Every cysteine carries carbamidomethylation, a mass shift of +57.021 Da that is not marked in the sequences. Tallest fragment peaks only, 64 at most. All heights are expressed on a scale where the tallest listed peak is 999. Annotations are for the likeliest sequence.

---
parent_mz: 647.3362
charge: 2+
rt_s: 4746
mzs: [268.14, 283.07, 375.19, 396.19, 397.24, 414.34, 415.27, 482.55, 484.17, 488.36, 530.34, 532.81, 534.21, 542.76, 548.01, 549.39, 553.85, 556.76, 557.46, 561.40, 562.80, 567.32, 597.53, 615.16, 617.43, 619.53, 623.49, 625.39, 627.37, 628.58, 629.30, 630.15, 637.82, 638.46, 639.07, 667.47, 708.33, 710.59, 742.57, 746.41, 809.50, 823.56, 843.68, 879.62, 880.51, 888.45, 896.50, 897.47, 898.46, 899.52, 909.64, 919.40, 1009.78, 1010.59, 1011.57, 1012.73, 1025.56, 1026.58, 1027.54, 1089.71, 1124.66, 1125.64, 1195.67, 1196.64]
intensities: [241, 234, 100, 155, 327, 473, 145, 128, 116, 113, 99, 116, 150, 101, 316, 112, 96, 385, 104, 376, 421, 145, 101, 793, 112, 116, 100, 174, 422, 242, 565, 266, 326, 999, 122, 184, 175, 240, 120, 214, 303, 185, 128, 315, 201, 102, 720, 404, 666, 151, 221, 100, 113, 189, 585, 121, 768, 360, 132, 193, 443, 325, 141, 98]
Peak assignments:
268.14  b3
397.24  b4
414.34  y4
415.27  y4 iso1
484.17  b5
561.40  y5
562.80  y10^2
567.32  b6-18
637.82  precursor-18^2
708.33  y6
809.50  y7
896.50  y8
897.47  y8 iso1
1025.56  y9
1026.58  y9 iso1
1089.71  b10
1124.66  y10
1125.64  y10 iso1
1195.67  y11
1196.64  y11 iso1
First choice: PAVESTM[+15.9949]FPLGK as its M+1 isotope
Reliability: 90%
Not ruled out: none found
Elemental formula: C58H93N13O18S
Monoisotopic mass: 1291.6482 Da
Matched intensity: 39%
Backbone bonds with an ion: 9 of 11
Neutral mass: 1292.658 Da (M+1 peak)
Order taken from the database: P9-L10, G11-K12

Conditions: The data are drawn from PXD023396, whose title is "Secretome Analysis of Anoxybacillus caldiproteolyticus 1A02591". Organism(s): Thermaerobacillus caldiproteolyticus. Proteins were subjected to digestion with trypsin. MS/MS on LTQ Orbitrap Elite, fragmentation by CID. The fragment scans are low resolution (about ±0.5 m/z).